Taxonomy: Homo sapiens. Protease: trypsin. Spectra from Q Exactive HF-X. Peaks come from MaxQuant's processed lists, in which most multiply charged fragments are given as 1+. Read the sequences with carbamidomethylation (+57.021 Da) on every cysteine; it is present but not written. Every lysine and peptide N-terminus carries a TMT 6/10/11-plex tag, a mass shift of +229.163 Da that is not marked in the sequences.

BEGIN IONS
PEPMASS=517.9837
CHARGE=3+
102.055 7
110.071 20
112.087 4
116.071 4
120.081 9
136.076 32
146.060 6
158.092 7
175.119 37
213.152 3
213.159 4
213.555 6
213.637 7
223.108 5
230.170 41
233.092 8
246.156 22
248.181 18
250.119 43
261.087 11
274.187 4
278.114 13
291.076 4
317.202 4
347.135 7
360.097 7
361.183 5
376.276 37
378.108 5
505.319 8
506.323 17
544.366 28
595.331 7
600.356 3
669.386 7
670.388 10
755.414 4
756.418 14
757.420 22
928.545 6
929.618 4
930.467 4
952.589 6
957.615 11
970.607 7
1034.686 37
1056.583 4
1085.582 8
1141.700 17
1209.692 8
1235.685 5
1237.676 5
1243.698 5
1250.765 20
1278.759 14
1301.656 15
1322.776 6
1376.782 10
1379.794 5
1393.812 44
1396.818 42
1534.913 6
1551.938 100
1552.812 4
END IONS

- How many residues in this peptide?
  9 residues in total.

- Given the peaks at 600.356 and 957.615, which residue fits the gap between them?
  The residue matching the gap of 357.259 is lysine (K) with a TMT 6/10/11-plex tag, residue mass 357.258.

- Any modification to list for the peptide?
  None to report.

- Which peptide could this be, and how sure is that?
  - LQEKPSHVR, 0.99

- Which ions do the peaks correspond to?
  102.055 -> immonium E; 110.071 -> immonium H; 112.087 -> immonium R-NH3; 158.092 -> y1-NH3; 175.119 -> y1; 230.170 -> intact tag; 274.187 -> y2; 595.331 -> y5; 600.356 -> b3; 929.618 -> a4; 952.589 -> y6; 957.615 -> b4; 1141.700 -> b6; 1209.692 -> y8; 1250.765 -> a7; 1278.759 -> b7; 1551.938 -> precursor

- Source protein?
  Serine protease inhibitor Kazal-type 5 (SPINK5, Q9NQ38), residues 966 to 974.

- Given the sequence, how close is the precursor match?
  m/z calculated: 517.9839. Resulting error: -0.4 ppm.

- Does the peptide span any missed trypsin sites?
  No missed cleavages.